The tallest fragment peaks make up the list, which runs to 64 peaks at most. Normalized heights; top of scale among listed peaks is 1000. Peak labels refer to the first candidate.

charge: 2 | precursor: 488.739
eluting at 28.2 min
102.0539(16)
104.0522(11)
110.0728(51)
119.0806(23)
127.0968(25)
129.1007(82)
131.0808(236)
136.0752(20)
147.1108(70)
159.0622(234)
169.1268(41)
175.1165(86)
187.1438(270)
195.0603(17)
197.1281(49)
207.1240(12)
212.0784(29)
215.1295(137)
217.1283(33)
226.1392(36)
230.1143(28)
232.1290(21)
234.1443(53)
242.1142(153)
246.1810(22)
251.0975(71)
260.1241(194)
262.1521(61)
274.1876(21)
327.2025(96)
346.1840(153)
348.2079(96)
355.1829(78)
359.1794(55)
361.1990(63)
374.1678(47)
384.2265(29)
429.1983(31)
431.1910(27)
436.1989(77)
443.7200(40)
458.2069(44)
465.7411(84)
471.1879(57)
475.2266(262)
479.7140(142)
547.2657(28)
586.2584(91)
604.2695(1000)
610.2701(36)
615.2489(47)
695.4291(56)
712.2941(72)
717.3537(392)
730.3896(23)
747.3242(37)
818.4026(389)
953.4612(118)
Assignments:
mz,ion
102.0539,immonium E
131.0808,a2
175.1165,y1
232.1290,a3
242.1142,b3-H2O
260.1241,b3
346.1840,y3
359.1794,y6++
429.1983,internal-IEEG
475.2266,y4
586.2584,y5-H2O
604.2695,y5
717.3537,y6
818.4026,y7
Proposed sequence: SATIEEGNR (prob. 99%)
PTMs: none
Elemental formula: C38H65N13O17
Cleavages seen: 6 of 8
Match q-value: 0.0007
Protein match: Secreted protein (HPBE_LOCUS15233, A0A3P7ZP34)
Organism: Heligmosomoides polygyrus
Specificity: one end was not made by the enzyme
Order not shown by the fragments: S1-A2, G7-N8

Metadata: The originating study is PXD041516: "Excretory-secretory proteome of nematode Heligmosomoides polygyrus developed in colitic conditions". The specimen is from Heligmosomoides polygyrus bakeri. Sample details: material: excretory-secretory products; time: L4 stage (6 days post infection). The protease here was trypsin. Instrument: LTQ Orbitrap Elite.